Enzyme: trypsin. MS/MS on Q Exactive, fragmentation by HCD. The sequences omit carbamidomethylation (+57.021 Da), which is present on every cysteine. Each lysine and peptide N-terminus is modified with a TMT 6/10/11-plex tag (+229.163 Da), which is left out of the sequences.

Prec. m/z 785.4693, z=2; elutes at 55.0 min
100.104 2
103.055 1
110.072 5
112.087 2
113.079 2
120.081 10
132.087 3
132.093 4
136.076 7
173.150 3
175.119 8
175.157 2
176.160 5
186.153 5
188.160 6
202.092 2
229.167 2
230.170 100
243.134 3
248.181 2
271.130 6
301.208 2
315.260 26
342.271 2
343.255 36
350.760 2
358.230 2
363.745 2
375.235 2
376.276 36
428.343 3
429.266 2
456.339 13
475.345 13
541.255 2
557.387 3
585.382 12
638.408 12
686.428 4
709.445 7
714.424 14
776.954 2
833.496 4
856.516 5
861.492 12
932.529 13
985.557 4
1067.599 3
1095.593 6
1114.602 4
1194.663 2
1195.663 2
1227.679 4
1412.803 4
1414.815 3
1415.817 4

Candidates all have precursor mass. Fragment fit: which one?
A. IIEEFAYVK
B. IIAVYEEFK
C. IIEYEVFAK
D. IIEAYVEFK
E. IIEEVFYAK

Answer: A
Count the b and y ions that match: 16 for A, 6 for B, 8 for C, 8 for D and 10 for E.

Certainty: 99%
Annotation: intact tag 230.170, b1 343.255, y1 376.276, a1 315.260, b4 714.424, b6 932.529, b2 456.339, y2 475.345, b3 585.382, b5 861.492, y3 638.408, imm. F 120.081, y4 709.445, imm. Y 136.076, b7 1095.593, y5 856.516, y6 985.557, a4 686.428, y8 1227.679, y7 1114.602, a5 833.496, a2 428.343, a3 557.387, IE internal 243.134, a7 1067.599, b8 isotope 1195.663, b8 1194.663, precursor-NH3++ 776.954